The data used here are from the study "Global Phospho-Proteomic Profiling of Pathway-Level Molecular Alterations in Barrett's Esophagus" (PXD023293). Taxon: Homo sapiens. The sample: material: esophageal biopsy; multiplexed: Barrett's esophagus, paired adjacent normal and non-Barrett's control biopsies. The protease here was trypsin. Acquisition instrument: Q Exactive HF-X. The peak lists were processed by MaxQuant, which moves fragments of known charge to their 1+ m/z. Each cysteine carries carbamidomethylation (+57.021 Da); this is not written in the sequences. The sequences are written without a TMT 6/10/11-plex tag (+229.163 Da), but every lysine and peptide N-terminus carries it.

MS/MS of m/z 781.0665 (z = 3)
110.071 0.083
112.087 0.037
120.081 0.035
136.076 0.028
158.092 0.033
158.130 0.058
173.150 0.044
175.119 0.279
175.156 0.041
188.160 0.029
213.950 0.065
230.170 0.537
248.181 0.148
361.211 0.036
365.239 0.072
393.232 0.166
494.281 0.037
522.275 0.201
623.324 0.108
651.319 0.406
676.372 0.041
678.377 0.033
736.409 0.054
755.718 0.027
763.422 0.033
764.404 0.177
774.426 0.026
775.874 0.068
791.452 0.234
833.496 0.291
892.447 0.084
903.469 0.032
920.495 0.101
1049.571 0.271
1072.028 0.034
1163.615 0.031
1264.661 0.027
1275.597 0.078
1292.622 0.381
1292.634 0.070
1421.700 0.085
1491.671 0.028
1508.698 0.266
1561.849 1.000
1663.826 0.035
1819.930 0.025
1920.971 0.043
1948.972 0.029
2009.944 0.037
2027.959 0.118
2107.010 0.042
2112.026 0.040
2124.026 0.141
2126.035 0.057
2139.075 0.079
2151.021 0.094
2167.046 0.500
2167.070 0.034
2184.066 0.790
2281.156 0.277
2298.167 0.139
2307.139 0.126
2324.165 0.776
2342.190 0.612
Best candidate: MKDTDNEEEIREAFR [almost certain]
Cleavages seen: 10 of 14
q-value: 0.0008
From protein: Calmodulin-like protein 3 (CALML3, P27482)
Location: 77-91
Taxon: Homo sapiens
Measured neutral mass: 2340.178 Da
Identified fragments:
110.071 0.083 (?)
112.087 0.037 (imm. R-NH3)
120.081 0.035 (imm. F)
136.076 0.028 (?)
158.092 0.033 (y1-NH3)
158.130 0.058 (?)
173.150 0.044 (?)
175.119 0.279 (y1)
175.156 0.041 (?)
188.160 0.029 (?)
213.950 0.065 (?)
230.170 0.537 (intact tag)
248.181 0.148 (?)
361.211 0.036 (b1)
365.239 0.072 (?)
393.232 0.166 (?)
494.281 0.037 (?)
522.275 0.201 (?)
623.324 0.108 (?)
651.319 0.406 (?)
676.372 0.041 (?)
678.377 0.033 (?)
736.409 0.054 (?)
755.718 0.027 (?)
763.422 0.033 (?)
764.404 0.177 (?)
774.426 0.026 (y6-NH3)
775.874 0.068 (b9(2+))
791.452 0.234 (y6)
833.496 0.291 (b3)
892.447 0.084 (?)
903.469 0.032 (y7-NH3)
920.495 0.101 (y7)
1049.571 0.271 (b5)
1072.028 0.034 (?)
1163.615 0.031 (b6)
1264.661 0.027 (?)
1275.597 0.078 (y10-NH3)
1292.622 0.381 (y10)
1292.634 0.070 (?)
1421.700 0.085 (b8)
1491.671 0.028 (y12-NH3)
1508.698 0.266 (y12)
1561.849 1.000 (?)
1663.826 0.035 (b10)
1819.930 0.025 (b11)
1920.971 0.043 (a12)
1948.972 0.029 (b12)
2009.944 0.037 (?)
2027.959 0.118 (?)
2107.010 0.042 (?)
2112.026 0.040 (?)
2124.026 0.141 (?)
2126.035 0.057 (?)
2139.075 0.079 (a14)
2151.021 0.094 (?)
2167.046 0.500 (?)
2167.070 0.034 (b14)
2184.066 0.790 (?)
2281.156 0.277 (?)
2298.167 0.139 (?)
2307.139 0.126 (?)
2324.165 0.776 (?)
2342.190 0.612 (?)